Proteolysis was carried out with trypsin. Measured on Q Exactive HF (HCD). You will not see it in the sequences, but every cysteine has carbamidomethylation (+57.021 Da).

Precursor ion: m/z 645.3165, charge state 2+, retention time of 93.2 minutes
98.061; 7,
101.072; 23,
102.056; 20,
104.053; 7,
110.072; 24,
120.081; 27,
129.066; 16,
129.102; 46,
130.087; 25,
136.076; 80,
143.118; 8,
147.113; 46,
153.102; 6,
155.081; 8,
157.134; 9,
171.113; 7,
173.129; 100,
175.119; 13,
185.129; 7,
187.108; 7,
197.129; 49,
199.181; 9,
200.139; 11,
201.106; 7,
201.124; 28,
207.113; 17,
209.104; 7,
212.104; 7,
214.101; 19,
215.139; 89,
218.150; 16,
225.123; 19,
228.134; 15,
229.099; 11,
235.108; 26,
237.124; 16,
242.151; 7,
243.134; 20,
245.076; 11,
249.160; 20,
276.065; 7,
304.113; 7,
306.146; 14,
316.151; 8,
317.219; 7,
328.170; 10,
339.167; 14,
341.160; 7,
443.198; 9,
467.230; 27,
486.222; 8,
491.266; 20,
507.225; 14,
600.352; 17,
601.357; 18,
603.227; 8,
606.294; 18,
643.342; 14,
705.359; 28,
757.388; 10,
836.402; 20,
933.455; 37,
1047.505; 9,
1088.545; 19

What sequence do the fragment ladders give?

The 2+ precursor ion, m/z 645.3165, has neutral mass 1288.618 Da.

Here is the y series, read from the C-terminus and starting from water plus a proton (19.018):
y1 147.113: +128.095 = K
y2 218.150: +71.037 = A
y4 491.266: +273.116 = a gap (could be C(+57.02) + L/I, or S + W, in either order)
y5 606.294: +115.028 = D
y6 705.359: +99.065 = V
y7 836.402: +131.043 = M
y8 933.455: +97.053 = P
y9 1047.505: +114.050 = N
From the end of the y ladder to the whole peptide (MH+): 242.12 = a gap (could be E + L/I, or K + N, or N + Q, in either order)

Putting the steps together: <242.12>NPMVD<273.116>AK. This is not a full sequence.

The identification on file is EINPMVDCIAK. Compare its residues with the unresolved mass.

242.12 = EI (calculated 242.127)
273.116 = C(cam)I (calculated 273.115)
The whole peptide comes to 1288.616 Da, against 1288.618 measured.

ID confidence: 0.99
Assignments:
ion	m/z
a1	102.06
imm M	104.05
y1-18	129.10
y1-17	130.09
y1	147.11
y2-18	200.14
y2-17	201.12
a2	215.14
y2	218.15
b2-18	225.12
b2	243.13
PMV internal	328.17
b3-18	339.17
PMVD internal	443.20
y8(2+)	467.23
y4	491.27
PMVDC internal	603.23
y5	606.29
y6	705.36
y7	836.40
y8	933.46
y9	1047.51